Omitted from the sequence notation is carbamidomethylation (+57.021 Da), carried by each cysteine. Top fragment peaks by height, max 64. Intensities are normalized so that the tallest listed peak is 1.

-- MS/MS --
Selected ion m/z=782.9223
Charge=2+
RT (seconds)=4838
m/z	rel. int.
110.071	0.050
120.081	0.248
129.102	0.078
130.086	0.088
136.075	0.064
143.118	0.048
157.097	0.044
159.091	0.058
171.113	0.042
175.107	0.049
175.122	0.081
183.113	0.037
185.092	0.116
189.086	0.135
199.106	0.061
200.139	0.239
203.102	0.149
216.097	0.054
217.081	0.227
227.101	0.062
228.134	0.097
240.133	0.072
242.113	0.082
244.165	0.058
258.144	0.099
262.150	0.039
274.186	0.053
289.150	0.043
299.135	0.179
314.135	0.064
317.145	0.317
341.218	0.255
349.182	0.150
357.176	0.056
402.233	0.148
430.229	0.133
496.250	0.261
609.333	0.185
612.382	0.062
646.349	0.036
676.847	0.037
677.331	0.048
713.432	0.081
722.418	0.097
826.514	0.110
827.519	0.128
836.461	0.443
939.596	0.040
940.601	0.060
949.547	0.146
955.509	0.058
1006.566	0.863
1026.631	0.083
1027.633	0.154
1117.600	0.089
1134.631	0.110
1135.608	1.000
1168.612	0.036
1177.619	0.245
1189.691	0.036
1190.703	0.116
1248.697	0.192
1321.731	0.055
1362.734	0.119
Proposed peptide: TTNIQ(+0.98)GINLLFSSR
Confidence: 99%
Formula: C68H113N19O23; Theoretical neutral mass: 1563.8257 Da; Error: +2.8 ppm; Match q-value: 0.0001; Precursor neutral mass: 1563.830 Da; Order not fixed by the main ion series: S13-R14
Interpreted peaks: {"imm. F": 120.081, "internal-GI-CO": 143.118, "internal-GI": 171.113, "a2+": 175.107, "b2-H2O+": 185.092, "internal-NI-CO": 200.139, "b2+": 203.102, "internal-TN": 216.097, "internal-NI": 228.134, "y2+": 262.150, "a3+": 289.150, "b3-H2O+": 299.135, "b3+": 317.145, "internal-INL": 341.218, "y3+": 349.182, "internal-NIQ(+0.98)": 357.176, "a4+": 402.233, "b4+": 430.229, "y4+": 496.250, "y5+": 609.333, "y6+": 722.418, "y7+": 836.461, "y8+": 949.547, "y9+": 1006.566, "y10-H2O+": 1117.600, "y10+": 1135.608, "y11+": 1248.697, "y12+": 1362.734}

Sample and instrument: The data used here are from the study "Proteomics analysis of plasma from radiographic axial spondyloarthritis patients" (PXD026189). Organism of origin: Homo sapiens. Recorded for this sample: material: depleted plasma; treatment: adalimumab; clinical group: axial spondyloarthritis, non-responder. Proteolysis was carried out with trypsin. Analysis was carried out on Q Exactive HF.